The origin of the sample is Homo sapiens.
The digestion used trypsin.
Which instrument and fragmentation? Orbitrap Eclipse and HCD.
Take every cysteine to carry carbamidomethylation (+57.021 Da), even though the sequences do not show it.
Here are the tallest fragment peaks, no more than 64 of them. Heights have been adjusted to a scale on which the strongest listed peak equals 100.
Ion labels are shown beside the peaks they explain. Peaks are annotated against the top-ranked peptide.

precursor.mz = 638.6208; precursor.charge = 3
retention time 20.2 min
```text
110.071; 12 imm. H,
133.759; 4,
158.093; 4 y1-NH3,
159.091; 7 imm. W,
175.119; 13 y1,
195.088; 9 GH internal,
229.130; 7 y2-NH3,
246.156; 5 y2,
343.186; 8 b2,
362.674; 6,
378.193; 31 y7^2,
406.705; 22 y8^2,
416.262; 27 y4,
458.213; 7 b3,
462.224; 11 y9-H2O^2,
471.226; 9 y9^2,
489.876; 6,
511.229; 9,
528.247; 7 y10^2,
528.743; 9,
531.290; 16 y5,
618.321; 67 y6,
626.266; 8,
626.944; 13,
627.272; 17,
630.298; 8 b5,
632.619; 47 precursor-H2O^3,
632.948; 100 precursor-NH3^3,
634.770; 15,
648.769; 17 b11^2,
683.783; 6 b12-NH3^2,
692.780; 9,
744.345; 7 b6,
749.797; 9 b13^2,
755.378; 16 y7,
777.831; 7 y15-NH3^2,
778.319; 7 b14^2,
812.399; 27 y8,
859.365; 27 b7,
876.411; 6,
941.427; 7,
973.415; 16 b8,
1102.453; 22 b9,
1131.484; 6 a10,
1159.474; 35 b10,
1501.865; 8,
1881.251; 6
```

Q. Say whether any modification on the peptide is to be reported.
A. No.

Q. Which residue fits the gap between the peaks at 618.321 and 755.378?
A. The residue matching the gap of 137.057 is histidine (H), residue mass 137.059.

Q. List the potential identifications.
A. WRDTANDNEGHSDGLAR
Estimated confidence: 98%

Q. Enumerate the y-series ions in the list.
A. y1, y2, y4, y5, y6, y7, y8, y9 and y10.

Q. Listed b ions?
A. b2, b3, b5, b6, b7, b8, b9, b10, b11, b13 and b14.

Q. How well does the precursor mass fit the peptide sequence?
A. The calculated m/z equals 638.6210; accordingly, the error equals -0.3 ppm.

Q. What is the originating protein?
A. E3 ubiquitin-protein ligase Praja-1 (PJA1, Q8NG27), residues 290 to 306.